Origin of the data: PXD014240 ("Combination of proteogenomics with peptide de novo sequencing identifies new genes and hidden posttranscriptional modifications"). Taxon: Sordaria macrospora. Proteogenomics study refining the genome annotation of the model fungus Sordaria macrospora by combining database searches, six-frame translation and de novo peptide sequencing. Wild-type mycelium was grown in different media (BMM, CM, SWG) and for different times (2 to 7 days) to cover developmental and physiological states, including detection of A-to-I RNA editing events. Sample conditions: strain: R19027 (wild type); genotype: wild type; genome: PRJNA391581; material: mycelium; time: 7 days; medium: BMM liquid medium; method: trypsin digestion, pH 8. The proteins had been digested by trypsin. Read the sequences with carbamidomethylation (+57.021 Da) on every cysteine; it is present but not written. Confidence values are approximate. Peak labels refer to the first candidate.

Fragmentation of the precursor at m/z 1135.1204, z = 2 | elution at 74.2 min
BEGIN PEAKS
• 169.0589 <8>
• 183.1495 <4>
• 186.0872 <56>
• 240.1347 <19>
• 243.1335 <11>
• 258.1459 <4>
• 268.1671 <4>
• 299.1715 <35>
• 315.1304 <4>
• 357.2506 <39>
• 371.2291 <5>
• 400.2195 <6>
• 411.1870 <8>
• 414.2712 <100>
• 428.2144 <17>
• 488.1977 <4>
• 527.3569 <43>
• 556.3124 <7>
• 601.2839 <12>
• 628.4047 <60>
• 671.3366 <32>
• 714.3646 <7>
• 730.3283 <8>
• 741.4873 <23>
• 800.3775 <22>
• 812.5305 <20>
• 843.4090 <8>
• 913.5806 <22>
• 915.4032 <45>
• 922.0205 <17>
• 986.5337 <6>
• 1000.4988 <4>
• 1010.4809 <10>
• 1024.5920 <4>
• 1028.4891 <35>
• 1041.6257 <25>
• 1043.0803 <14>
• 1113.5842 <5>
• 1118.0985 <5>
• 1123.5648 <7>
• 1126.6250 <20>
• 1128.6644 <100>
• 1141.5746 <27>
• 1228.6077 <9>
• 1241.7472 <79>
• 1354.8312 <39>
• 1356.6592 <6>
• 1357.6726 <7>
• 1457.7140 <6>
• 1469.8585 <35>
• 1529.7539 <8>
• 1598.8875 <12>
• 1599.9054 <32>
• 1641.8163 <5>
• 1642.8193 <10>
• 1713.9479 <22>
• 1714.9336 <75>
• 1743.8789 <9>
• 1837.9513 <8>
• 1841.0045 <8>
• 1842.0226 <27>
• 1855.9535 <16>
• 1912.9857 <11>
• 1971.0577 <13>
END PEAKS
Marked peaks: 357.25 is y(3) +PLK | 414.27 is y(4) +G | 527.36 is y(5) +L | 628.40 is y(6) +T | 741.49 is y(7) +L | 812.53 is y(8) +A | 913.58 is y(9) +T | 1041.63 is y(10) +Q | 1128.66 is y(11) +S | 1241.75 is y(12) +L | 1354.83 is y(13) +I | 1469.86 is y(14) +D | 1598.89 is y(15) +E | 1842.02 is y(17) +KD | 1971.06 is y(18) +E | 186.09 is b(2) +GQ | 299.17 is b(3) +L | 428.21 is b(4) +E | 556.31 is b(5) +K | 671.34 is b(6) +D | 800.38 is b(7) +E | 915.40 is b(8) +D | 1028.49 is b(9) +I | 1141.57 is b(10) +L | 1228.61 is b(11) +S | 1356.66 is b(12) +Q | 1457.71 is b(13) +T | 1855.95 is b(17) | 1912.99 is b(18) +G | 169.06 is b(2)-NH3 | 411.19 is b(4)-NH3 | 1010.48 is b(9)-H2O | 1123.56 is b(10)-H2O | 1837.95 is b(17)-H2O | 400.22 is a(4) | 1000.50 is a(9) | 1113.58 is a(10) | 240.13 is int. EK-H2O | 243.13 is int. LE | 258.15 is int. EK | 268.17 is int. LGP | 371.23 is int. LEK | 488.20 is int. KDED | 1357.67 is b(12) iso1
Match: GQLEKDEDILSQTALTLGPLK
Certainty: very strong, 99%
Mods: none
Precursor error: +2.2 ppm
Share of listed intensity explained: 79%
Cleavages seen: 17 of 20
Precursor neutral mass: 2268.226 Da
Residues whose order the peaks leave open: G1-Q2, P19-K21